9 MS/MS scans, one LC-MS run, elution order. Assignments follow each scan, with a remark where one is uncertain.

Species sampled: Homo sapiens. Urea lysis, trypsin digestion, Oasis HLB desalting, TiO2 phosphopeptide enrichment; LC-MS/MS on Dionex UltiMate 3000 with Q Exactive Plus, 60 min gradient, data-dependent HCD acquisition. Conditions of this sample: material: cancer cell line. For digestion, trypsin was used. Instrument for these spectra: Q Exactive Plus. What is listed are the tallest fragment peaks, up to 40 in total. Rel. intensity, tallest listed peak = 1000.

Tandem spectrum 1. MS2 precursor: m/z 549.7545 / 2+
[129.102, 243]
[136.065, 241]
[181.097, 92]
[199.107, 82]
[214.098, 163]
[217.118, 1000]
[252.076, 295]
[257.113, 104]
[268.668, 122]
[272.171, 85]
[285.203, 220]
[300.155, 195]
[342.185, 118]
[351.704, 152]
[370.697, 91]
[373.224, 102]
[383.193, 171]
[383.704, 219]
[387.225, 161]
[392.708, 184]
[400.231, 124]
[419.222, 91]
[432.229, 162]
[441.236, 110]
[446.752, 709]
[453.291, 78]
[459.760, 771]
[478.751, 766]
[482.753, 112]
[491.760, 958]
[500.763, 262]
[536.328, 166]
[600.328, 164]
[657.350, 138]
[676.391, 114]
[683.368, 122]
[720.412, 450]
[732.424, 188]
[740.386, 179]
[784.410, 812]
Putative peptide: RKPAM(ox)T(ph)TPT
P(correct): 0.65
Also possible: RKPAM(ox)TT(ph)PT 0.35
Protein match: Protein SCAF11 (SCAF11, Q99590)
Location: 312-320
Fragment ions (top candidate): y2 +PT 217.118, b2 +RK 285.203, b4 +PA 453.291, b5 +M(ox) 600.328, y2-H2O 199.107, y3-H2O 300.155, b5-CH4SO 536.328, b6-H3PO4 683.368, b6-H3PO4 2+ 342.185, b7-H3PO4 784.410, b7-H3PO4 2+ 392.708, b8-H3PO4 2+ 441.236, precursor-H3PO4 2+ 500.763

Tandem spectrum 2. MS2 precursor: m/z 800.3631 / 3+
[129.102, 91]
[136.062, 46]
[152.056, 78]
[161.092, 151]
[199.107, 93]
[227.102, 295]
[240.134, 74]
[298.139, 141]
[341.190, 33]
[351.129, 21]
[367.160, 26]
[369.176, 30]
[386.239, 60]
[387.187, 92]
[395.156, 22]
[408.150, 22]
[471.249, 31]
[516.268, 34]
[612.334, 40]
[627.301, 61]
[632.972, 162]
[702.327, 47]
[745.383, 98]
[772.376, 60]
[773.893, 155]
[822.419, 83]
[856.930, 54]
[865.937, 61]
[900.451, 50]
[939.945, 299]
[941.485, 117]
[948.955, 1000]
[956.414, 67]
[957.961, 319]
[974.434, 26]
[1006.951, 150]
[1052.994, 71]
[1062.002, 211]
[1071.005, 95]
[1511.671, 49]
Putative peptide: KEKPELSEPSHLNGPSS(ph)DPEAA
P(correct): 0.50
Also possible: KEKPELSEPSHLNGPS(ph)SDPEAA 0.40
Protein match: Serine/threonine-protein kinase WNK1 (WNK1, Q9H4A3)
Location: 1996-2017
Fragment ions (top candidate): y2 +AA 161.092, y4 +PE 387.187, b3 +KEK 386.239, b5 +PE 612.334, b8 +LSE 941.485, b8 2+ 471.249, b13 2+ 745.383, b14 2+ +G 773.893, b15 2+ +P 822.419, b16 2+ +S 865.937, b18 2+ +S(ph)D 1006.951, y4-H2O 369.176, b2-H2O 240.134, b16-H2O 2+ 856.930, b17-H3PO4 2+ 900.451, b18-H3PO4 2+ 957.961, b20-H3PO4 2+ 1071.005, int PEA 298.139

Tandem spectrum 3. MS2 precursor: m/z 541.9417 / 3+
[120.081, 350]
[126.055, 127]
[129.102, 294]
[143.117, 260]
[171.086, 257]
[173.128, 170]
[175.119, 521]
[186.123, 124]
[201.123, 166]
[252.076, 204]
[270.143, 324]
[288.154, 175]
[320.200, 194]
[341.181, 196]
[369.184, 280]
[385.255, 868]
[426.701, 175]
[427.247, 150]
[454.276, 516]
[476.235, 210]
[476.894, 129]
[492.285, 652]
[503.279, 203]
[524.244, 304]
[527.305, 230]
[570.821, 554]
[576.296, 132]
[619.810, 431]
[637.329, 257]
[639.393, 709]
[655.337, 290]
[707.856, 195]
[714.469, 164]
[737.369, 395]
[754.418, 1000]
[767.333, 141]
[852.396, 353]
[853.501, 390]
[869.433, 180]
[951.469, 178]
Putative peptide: no peptide assigned

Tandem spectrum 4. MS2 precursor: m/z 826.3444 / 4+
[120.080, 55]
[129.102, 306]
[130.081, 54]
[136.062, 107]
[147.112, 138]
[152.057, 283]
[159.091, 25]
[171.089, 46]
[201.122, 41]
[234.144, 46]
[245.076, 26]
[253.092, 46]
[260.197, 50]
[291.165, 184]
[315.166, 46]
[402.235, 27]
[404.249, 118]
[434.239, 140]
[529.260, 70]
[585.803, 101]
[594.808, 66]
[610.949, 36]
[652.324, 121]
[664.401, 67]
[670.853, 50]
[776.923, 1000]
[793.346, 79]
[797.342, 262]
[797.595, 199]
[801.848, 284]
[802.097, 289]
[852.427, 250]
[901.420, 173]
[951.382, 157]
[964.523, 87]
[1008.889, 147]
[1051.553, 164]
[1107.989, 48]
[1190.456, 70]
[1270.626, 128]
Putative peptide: KADEESDSQMS(ph)PSHSSTDDHSNWFIIGSK
P(correct): 0.60
Also possible: KADEESDSQMSPSHS(ph)STDDHSNWFIIGSK 0.05; KADEESDSQMSPSHSS(ph)TDDHSNWFIIGSK 0.05; KADEESDSQMSPS(ph)HSSTDDHSNWFIIGSK 0.05
Fragment ions (top candidate): y1 +K 147.112, y2 +S 234.144, y3 +G 291.165, y4 +I 404.249, y6 +FI 664.401, y8 +NW 964.523, y9 +S 1051.553, y10 2+ +H 594.808, y11 2+ +D 652.324, y16 3+ 610.949, b3 +KAD 315.166, y1-H2O 129.102, y10-H2O 2+ 585.803, y20-H3PO4 2+ 1107.989, b11-H3PO4 1190.456, b18-H3PO4 2+ 951.382, b19-H3PO4 2+ 1008.889, precursor-H3PO4 4+ 801.848, F immonium 120.080, W immonium 159.091, precursor-H3PO4 4+ 13C 802.097

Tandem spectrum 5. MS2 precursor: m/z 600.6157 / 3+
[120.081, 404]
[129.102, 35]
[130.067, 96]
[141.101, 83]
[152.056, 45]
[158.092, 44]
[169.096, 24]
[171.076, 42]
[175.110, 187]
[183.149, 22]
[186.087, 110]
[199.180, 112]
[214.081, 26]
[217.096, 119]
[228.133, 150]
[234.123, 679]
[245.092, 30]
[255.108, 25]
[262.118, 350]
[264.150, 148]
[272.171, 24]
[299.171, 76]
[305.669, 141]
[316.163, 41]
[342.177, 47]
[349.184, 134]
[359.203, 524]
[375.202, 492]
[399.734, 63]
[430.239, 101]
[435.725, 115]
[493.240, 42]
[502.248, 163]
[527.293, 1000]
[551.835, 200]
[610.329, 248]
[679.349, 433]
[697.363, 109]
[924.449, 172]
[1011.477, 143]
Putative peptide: no confident match

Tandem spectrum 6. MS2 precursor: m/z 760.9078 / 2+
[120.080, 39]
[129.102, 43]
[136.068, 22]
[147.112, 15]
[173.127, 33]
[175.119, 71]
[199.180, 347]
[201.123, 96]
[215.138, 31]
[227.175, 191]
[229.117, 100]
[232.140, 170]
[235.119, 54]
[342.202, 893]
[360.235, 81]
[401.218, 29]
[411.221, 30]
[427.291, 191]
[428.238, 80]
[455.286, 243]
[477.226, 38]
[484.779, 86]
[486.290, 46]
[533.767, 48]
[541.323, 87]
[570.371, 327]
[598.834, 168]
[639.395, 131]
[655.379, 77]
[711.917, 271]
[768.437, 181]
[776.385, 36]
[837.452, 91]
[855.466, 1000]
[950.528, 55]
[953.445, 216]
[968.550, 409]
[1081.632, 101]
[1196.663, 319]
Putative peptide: ILDLISES(ph)PIKGR
P(correct): 0.99
Modified residues: phosphorylation on S8
Explained intensity: 92%
Backbone bonds with an ion: 8 of 12
Protein match: Heterogeneous nuclear ribonucleoprotein K (HNRNPK, P61978)
Location: 209-221
Fragment ions: y1 +R 175.119, y2 +G 232.140, y3 +K 360.235, y5 +PI 570.371, y8 +SES(ph) 953.445, y8 2+ 477.226, y9 2+ +I 533.767, b2 +IL 227.175, b3 +D 342.202, b4 +L 455.286, y6-H3PO4 639.395, y7-H3PO4 768.437, y8-H3PO4 855.466, y8-H3PO4 2+ 428.238, y9-H3PO4 968.550, y9-H3PO4 2+ 484.779, y10-H3PO4 1081.632, y10-H3PO4 2+ 541.323, y11-H3PO4 1196.663, y11-H3PO4 2+ 598.834, y12-H3PO4 2+ 655.379, a2 199.180, a4 427.291, precursor-H3PO4 2+ 711.917, int IS-CO 173.127, int IS 201.123, int LD 229.117

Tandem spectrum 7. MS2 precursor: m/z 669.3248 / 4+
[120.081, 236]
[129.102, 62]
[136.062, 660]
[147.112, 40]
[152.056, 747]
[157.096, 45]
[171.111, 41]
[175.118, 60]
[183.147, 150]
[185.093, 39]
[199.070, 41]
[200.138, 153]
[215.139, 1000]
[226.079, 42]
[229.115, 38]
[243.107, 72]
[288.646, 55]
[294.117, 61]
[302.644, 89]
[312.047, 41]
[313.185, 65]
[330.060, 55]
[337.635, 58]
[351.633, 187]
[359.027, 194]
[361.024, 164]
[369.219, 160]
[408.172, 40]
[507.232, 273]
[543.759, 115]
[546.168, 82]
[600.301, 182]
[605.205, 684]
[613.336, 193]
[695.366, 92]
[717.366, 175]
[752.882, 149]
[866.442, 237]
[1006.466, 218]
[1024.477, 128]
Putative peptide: S(ph)HSVGGPLQNIDFTQRPFHGISTV
P(correct): 0.65
Also possible: SHS(ph)VGGPLQNIDFTQRPFHGISTV 0.25
Protein match: DENN domain-containing protein 4C (DENND4C, Q5VZ89)
Location: 1638-1661
Fragment ions (top candidate): y6 613.336, y12 2+ 695.366, y13 2+ +D 752.882, y15 2+ +NI 866.442, b6 605.205, b7 2+ +P 351.633, b8 2+ +L 408.172, b3-H3PO4 294.117, b6-H3PO4 507.232, b7-H3PO4 2+ 302.644, b8-H3PO4 717.366, F immonium 120.081

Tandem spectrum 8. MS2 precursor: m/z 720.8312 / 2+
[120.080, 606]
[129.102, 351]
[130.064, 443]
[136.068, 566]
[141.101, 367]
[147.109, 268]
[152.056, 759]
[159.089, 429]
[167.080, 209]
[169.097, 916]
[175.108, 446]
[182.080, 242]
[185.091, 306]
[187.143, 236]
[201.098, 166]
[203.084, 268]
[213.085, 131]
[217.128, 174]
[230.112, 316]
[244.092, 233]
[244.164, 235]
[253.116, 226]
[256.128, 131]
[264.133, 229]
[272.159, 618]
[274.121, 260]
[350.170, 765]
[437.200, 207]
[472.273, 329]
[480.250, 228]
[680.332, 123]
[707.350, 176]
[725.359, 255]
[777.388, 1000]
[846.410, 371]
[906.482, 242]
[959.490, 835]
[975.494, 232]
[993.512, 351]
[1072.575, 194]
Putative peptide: KASPPS(ph)GLWSPAY
P(correct): 0.35
Also possible: KAS(ph)PPSGLWSPAY 0.25; KASPPSGLWS(ph)PAY 0.20
Fragment ions (top candidate): y1 +Y 182.080, y2 +A 253.116, y3 +P 350.170, y4 +S 437.200, b9-H3PO4 906.482, b10-H3PO4 993.512

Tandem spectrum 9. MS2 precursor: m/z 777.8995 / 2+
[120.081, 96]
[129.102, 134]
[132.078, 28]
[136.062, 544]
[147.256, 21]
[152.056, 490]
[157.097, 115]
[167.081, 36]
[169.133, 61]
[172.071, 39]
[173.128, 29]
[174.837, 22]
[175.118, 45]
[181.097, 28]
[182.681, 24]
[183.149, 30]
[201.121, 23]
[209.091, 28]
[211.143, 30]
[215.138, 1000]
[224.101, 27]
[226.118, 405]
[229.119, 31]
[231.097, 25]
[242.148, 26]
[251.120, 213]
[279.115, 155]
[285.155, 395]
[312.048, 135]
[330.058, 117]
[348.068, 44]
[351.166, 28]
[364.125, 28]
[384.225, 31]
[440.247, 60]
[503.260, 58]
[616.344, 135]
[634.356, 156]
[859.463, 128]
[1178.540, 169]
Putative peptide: GVQVPVS(ph)PGTIPQPV
P(correct): 0.25
Also possible: GVQVPVSPGT(ph)IPQPV 0.15
Fragment ions (top candidate): y2 +PV 215.138, y4 +PQ 440.247, b2 +GV 157.097, b3 +Q 285.155, b4 +V 384.225, a2 129.102, int PVS(ph) 364.125